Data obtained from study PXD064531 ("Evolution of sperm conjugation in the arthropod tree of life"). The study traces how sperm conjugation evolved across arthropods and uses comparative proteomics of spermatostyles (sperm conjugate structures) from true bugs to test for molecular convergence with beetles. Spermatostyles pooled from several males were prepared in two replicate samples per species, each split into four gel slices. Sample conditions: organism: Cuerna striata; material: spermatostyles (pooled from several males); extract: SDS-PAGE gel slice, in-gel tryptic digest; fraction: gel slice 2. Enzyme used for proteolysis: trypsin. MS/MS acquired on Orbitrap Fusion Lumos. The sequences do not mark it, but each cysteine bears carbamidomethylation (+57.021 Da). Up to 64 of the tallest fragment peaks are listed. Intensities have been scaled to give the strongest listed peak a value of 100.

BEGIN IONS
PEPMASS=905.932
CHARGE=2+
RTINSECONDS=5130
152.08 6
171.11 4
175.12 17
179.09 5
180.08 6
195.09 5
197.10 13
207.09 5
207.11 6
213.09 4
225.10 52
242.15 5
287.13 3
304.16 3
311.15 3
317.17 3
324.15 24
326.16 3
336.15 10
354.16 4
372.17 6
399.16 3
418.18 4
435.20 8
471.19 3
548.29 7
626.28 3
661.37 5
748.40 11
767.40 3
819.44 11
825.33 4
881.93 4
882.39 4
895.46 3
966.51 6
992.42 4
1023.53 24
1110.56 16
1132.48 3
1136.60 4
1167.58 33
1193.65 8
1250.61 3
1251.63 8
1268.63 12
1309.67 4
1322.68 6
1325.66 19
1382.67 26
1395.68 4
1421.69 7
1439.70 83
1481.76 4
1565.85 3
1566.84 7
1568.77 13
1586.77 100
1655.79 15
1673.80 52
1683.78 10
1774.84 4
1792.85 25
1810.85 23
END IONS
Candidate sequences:
#1 HSFGGGTGSGFASLLMER, probability 0.99
Mods: none; Explained intensity: 75%; Bond coverage: 17 of 17; Protein: Tubulin alpha chain (g.28695, A0A1B6G7P2); Residues: 139-156; Peptide ends: one end was not made by the enzyme; Stretches of unproven order: none
Peak annotations: y1+ = 175.12, a2+ = 197.10, b2-H2O+ = 207.09, b2+ = 225.10, y2-NH3+ = 287.13, y2+ = 304.16, b3-H2O+ = 354.16, b3+ = 372.17, y3-NH3+ = 418.18, y3+ = 435.20, y4+ = 548.29, y5+ = 661.37, y6+ = 748.40, y7+ = 819.44, y8+ = 966.51, b11+ = 992.42, y9+ = 1023.53, y10+ = 1110.56, b13-H2O+ = 1132.48, y11+ = 1167.58, y12+ = 1268.63, y13+ = 1325.66, y14+ = 1382.67, y15-H2O+ = 1421.69, y15+ = 1439.70, y16-H2O+ = 1568.77, y16+ = 1586.77, y17-H2O+ = 1655.79, y17+ = 1673.80, parent+ = 1810.85